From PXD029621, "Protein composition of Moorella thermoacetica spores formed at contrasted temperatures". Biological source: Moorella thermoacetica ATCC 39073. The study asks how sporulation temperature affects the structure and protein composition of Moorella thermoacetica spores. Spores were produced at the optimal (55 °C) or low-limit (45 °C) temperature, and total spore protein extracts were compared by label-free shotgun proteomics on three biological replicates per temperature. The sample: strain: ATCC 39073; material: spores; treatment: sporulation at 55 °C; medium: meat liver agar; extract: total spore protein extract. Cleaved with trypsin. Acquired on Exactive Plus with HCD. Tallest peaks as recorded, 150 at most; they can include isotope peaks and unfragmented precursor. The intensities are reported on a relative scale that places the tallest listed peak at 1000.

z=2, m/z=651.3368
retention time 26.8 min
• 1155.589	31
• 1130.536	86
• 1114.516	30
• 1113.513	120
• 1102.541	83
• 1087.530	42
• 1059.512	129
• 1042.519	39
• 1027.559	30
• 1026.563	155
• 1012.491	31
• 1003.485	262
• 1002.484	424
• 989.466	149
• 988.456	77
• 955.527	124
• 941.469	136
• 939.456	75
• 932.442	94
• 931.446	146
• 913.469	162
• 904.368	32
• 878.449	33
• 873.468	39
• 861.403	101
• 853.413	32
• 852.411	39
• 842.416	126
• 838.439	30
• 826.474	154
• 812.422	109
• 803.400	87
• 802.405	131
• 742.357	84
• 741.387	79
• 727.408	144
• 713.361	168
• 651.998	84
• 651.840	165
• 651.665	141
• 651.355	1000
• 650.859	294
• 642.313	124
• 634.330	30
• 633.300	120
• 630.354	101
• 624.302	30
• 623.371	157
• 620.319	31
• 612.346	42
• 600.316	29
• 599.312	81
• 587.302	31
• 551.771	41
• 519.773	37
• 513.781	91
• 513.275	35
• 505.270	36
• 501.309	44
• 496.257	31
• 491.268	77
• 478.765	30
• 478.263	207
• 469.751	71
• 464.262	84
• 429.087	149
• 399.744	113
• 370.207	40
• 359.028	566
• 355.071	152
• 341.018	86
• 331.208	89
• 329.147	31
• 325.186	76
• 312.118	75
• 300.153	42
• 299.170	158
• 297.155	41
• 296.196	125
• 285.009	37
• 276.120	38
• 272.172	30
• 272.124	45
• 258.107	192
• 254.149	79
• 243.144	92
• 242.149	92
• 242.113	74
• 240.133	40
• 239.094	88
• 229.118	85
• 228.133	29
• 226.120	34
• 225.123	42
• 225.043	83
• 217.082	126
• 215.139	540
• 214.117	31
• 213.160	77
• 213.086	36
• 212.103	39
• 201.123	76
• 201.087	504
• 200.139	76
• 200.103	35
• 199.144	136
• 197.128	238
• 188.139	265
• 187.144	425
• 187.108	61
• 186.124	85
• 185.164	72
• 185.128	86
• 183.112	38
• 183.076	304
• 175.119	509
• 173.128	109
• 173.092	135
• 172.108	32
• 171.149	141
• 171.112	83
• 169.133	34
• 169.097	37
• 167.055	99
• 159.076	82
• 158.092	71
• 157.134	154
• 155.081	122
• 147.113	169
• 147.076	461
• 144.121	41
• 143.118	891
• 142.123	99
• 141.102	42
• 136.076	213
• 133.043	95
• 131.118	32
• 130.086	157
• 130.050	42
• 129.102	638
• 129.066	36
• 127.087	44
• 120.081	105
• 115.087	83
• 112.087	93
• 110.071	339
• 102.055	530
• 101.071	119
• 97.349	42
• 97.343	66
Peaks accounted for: y(2) at 147.076, y(3) at 276.120, y(10) at 988.456, y(11) at 1087.530, b(2) at 215.139, b(7) at 727.408, b(8) at 826.474, b(9) at 955.527, b(9)²⁺ at 478.263, b(10) at 1026.563, b(10)²⁺ at 513.781, b(11) at 1155.589, y(2)-H2O at 129.066, y(3)-H2O at 258.107, y(4)-H2O at 329.147, b(2)-H2O at 197.128, b(3)-H2O at 296.196, b(9)-NH3²⁺ at 469.751, b(10)-NH3²⁺ at 505.270, a(2) at 187.144, E immonium at 102.055, b(9)²⁺ isotope at 478.765, b(10) isotope at 1027.559
Likeliest peptide: ITVNKGNVEAEAG [almost certain, 99%]
Mods: none; Molecular formula: C54H92N16O21; Monoisotopic mass: 1300.6623 Da; Share of listed intensity explained: 20%; Cleavages seen: 7 of 12; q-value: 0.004; Neutral mass: 1300.659 Da; Termini: one end was not made by the enzyme; Order not shown by the fragments: I1-T2, N4-N7, A12-G13